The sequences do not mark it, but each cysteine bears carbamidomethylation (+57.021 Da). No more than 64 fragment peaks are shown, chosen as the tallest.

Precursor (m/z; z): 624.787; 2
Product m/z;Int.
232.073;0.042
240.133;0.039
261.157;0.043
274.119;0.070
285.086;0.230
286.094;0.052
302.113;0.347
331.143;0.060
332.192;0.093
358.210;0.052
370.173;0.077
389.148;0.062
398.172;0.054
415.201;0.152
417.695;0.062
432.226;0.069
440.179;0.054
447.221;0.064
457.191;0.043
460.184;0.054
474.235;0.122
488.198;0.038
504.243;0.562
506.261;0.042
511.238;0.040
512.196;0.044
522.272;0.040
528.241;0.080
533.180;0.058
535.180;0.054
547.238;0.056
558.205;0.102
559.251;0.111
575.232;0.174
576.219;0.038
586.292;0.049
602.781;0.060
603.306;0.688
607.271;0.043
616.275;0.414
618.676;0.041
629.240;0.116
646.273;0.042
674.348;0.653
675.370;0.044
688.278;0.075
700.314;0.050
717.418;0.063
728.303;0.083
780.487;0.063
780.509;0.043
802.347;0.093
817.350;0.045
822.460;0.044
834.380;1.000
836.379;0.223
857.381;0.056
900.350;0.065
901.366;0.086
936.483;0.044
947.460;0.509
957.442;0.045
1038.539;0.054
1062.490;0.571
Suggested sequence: WDLCAVGDANK
Match confidence: secure, 99%
Calculated mass: 1247.5605 Da; Intensity explained: 69%; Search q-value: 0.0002; Peptide ends: one end was not made by the enzyme; Stretches of unproven order: N10-K11
Explained peaks:
y8 834.380
y6 603.306
y7 674.348
y10 1062.490
y5 504.243
y9 947.460
prec-NH3^2 616.275
b2 302.113
b4 575.232
b3 415.201
y9^2 474.235
b7 802.347
y3 332.192
a2 274.119
y4 447.221
internal-DLC 389.148
y8^2 417.695
internal-CAV 331.143
a4 547.238
internal-DLCA 460.184
y6-NH3 586.292
y8-NH3 817.350
y2 261.157
b5 646.273

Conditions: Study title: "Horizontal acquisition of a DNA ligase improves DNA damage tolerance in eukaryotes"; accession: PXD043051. The sample originates from Adineta vaga. Conditions of this sample: material: whole animal soluble protein extract. Protease for the digest: trypsin. The instrument was timsTOF Pro.